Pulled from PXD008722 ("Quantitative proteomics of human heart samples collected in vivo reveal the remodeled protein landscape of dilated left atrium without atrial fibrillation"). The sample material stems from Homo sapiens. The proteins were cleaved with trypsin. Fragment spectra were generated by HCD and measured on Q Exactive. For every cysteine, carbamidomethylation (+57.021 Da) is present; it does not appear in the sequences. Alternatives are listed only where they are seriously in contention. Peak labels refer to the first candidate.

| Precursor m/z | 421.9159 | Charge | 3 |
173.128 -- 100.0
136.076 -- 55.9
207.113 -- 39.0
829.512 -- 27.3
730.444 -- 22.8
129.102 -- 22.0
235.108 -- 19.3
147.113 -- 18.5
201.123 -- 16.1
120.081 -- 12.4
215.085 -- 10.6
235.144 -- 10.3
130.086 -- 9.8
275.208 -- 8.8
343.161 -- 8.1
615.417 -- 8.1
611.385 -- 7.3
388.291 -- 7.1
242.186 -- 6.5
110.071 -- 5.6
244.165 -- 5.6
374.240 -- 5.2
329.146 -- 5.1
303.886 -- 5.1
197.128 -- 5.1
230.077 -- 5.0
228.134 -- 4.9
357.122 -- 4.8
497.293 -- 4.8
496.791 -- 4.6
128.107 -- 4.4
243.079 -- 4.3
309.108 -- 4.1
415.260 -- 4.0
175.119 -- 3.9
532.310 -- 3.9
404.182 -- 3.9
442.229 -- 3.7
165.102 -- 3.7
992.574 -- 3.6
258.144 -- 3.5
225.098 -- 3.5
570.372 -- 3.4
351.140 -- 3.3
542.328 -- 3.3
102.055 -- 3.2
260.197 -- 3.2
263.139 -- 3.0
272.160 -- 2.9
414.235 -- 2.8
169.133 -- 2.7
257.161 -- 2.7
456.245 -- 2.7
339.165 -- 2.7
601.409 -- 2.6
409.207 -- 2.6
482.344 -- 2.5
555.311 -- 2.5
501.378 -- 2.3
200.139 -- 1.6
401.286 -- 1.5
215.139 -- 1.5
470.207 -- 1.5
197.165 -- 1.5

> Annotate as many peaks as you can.
y1 = 147.113; y2 = 275.208; y3 = 388.291; y4 = 501.378; y5 = 615.417; y6 = 730.444; y7 = 829.512; y7(2+) = 415.260; y8 = 992.574; y8(2+) = 496.791; y9(2+) = 532.310; b2 = 201.123; b3 = 272.160; y1-H2O = 129.102; y1-NH3 = 130.086; a2 = 173.128; a3 = 244.165; internal NI-CO = 200.139; internal AY-CO = 207.113; internal NI = 228.134; internal DN = 230.077; internal AY = 235.108; internal YV-CO = 235.144; internal LK = 242.186; internal YV = 263.139; internal VDN = 329.146; internal DNI = 343.161; internal VDNI = 442.229; internal DNIL = 456.245; Imm-Y = 136.076; y8(2+) isotope = 497.293

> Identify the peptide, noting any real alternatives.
{"SLAYVDNILKK": 0.99}

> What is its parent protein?
Serine/threonine-protein kinase N2 (PKN2, Q16513), residues 78 to 88.

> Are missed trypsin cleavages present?
1 in total, after K10.

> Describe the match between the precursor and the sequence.
The computed m/z is 421.9151; the error is therefore +1.9 ppm.

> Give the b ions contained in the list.
b2 and b3.